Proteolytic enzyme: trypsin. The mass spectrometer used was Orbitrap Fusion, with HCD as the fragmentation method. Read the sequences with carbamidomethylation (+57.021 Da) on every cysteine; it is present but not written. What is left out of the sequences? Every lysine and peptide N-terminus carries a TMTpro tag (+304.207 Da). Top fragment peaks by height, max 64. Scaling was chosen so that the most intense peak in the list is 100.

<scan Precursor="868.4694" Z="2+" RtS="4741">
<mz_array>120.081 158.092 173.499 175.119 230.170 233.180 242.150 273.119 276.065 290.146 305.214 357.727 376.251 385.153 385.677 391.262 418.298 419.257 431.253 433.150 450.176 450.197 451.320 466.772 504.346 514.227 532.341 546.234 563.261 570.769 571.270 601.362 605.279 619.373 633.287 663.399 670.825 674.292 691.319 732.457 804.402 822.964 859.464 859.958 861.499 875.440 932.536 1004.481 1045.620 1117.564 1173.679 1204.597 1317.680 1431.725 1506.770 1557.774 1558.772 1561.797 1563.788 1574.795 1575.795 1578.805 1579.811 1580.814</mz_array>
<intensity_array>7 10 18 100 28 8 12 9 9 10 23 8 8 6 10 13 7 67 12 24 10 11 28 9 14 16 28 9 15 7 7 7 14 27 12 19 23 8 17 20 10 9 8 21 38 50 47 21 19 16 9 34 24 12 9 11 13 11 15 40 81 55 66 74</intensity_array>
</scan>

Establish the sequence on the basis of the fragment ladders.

The neutral mass of the precursor (m/z 868.4694, 2+) is 1734.924 Da.

y series, C-terminal end first, starting from the mass of water plus a proton (19.018):
y1 175.119: +156.101 = R
y2 290.146: +115.027 = D
y3 450.176: +160.030 = C(+57.02)
y4 563.261: +113.085 = L/I
y5 691.319: +128.058 = Q
y6 804.402: +113.083 = L/I
y7 875.440: +71.038 = A
y8 1004.481: +129.041 = E
y9 1117.564: +113.083 = L/I
y10 1204.597: +87.033 = S
y11 1317.680: +113.083 = L/I
Taking the last y ion from MH+ leaves 418.25 = N with the terminal +304.21

b-ion ladder, read starting at the N-terminus, from a single proton (1.007):
b1 419.257: +418.250 = N with the terminal +304.21
b2 532.341: +113.084 = L/I
b3 619.373: +87.032 = S
b4 732.457: +113.084 = L/I
b5 861.499: +129.042 = E
b6 932.536: +71.037 = A
b7 1045.620: +113.084 = L/I
b8 1173.679: +128.059 = Q

The match is NLSLEAIQLCDR (calculated mass 1734.926 Da). The masses do not tell L from I, so that choice is not read from the ladders.

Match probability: 0.99
Peak labels: 175.12 is y1; 290.15 is y2; 450.18 is y3; 563.26 is y4; 691.32 is y5; 804.40 is y6; 875.44 is y7; 1004.48 is y8; 1117.56 is y9; 1204.60 is y10; 1317.68 is y11; 419.26 is b1; 532.34 is b2; 619.37 is b3; 732.46 is b4; 861.50 is b5; 932.54 is b6; 1045.62 is b7; 1173.68 is b8; 158.09 is y1-17; 273.12 is y2-17; 433.15 is y3-17; 546.23 is y4-17; 674.29 is y5-17; 601.36 is b3-18; 391.26 is a1; 504.35 is a2; 859.46 is precursor-18^2+; 859.96 is precursor-17^2+; 242.15 is int(IQ); 276.07 is int(CD); 305.21 is intact tag